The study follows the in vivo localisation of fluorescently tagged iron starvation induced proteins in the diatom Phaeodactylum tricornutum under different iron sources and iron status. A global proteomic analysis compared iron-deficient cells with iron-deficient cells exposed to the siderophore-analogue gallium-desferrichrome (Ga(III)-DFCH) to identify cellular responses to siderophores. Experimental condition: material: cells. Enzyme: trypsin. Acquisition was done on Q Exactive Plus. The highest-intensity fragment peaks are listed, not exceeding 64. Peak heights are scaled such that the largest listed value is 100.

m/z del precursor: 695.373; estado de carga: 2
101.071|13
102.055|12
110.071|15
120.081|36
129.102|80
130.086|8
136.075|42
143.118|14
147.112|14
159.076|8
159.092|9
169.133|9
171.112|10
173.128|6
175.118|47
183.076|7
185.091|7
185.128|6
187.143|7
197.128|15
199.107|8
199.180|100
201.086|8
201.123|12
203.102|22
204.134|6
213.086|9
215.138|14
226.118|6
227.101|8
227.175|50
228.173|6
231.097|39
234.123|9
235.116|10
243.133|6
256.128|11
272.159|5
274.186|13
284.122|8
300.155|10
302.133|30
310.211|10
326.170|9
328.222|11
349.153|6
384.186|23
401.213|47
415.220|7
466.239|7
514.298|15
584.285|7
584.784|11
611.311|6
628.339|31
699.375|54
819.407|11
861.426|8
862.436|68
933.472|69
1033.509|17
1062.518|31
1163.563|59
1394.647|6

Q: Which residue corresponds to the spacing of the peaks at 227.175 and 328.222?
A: The interval measures 101.047 and matches threonine (T), residue mass 101.048.

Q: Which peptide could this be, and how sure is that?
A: LLTEAYANLPER
Match confidence: secure

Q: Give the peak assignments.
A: 102.055 is imm E, 136.075 is imm Y, 175.118 is y(1), 183.076 is int(EA-H2O), 187.143 is int(LT-CO), 197.128 is int(LT-H2O), 199.107 is int(PE-CO), 199.180 is a(2), 201.086 is int(EA), 203.102 is int(TE-CO), 213.086 is int(TE-H2O), 215.138 is int(LT), 227.101 is int(PE), 227.175 is b(2), 231.097 is int(TE), 284.122 is int(TEA-H2O), 302.133 is int(TEA), 310.211 is b(3)-H2O, 328.222 is b(3), 384.186 is y(3)-NH3, 401.213 is y(3), 415.220 is int(LTEA), 514.298 is y(4), 611.311 is y(5)-NH3, 628.339 is y(5), 699.375 is y(6), 862.436 is y(7), 933.472 is y(8), 1062.518 is y(9), 1163.563 is y(10)